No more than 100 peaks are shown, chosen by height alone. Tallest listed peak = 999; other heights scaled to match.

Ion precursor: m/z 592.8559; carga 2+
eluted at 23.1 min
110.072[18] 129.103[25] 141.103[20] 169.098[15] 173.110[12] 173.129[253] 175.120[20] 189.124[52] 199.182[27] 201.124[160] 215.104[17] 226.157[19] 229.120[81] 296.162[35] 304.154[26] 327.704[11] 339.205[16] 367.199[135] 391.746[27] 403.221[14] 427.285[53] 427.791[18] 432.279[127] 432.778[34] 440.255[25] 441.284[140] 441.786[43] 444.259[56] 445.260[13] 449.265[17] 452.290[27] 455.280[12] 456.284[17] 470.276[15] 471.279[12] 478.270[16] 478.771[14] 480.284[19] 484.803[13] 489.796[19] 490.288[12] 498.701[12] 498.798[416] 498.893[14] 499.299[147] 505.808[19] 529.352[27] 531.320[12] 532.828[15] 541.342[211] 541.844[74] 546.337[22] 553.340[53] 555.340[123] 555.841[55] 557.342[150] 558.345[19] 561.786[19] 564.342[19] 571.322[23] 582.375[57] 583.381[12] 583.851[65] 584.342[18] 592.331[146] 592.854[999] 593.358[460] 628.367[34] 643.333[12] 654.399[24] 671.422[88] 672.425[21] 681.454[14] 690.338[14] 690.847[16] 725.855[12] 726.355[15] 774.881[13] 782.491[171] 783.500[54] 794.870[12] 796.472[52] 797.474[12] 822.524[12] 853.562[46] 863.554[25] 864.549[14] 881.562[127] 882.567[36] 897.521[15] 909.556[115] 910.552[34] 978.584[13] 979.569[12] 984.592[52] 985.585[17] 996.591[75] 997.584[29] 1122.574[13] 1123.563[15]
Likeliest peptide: SLSRLPKVDLG (99%)
Mass error: +4.0 ppm
Share of listed intensity explained: 72%
Bonds covered: 8 of 10
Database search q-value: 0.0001
Protein: Tryptophan synthase beta chain (trpB, A0A1M6HEH4)
Order not shown by the fragments: S1-L2, S3-R4
Peak annotations:
189.12: y2
304.15: y3
403.22: y4
531.32: y5
628.37: y6
984.59: y9
201.12: b2
444.26: b4
557.34: b5
654.40: b6
327.70: b6^2+
782.49: b7
391.75: b7^2+
881.56: b8
441.28: b8^2+
996.59: b9
498.80: b9^2+
555.34: b10^2+
863.55: b8-18
432.28: b8-18^2+
978.58: b9-18
979.57: b9-17
489.80: b9-18^2+
490.29: b9-17^2+
546.34: b10-18^2+
173.13: a2
529.35: a5
853.56: a8
583.85: precursor-18^2+
584.34: precursor-17^2+
592.85: precursor^2+
215.10: internal VD
226.16: internal PK
229.12: internal DL
440.26: internal PKVD
456.28: internal KVDL
553.34: internal PKVDL
432.78: b8-18^2+ isotope
441.79: b8^2+ isotope
445.26: b4 isotope
499.30: b9^2+ isotope
555.84: b10^2+ isotope
558.35: b5 isotope
593.36: precursor^2+ isotope
783.50: b7 isotope
882.57: b8 isotope

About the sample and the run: The sample is from Desulfofundulus sp. TPOSR. Recorded for this sample: strain: TPOSR (DSM 110707); genome: GCF_011393055.1; material: cells; treatment: lactate (20 mM) as electron donor; time: mid-exponential phase. Cleaved with trypsin. How were the spectra acquired? On Orbitrap Exploris 480, using HCD.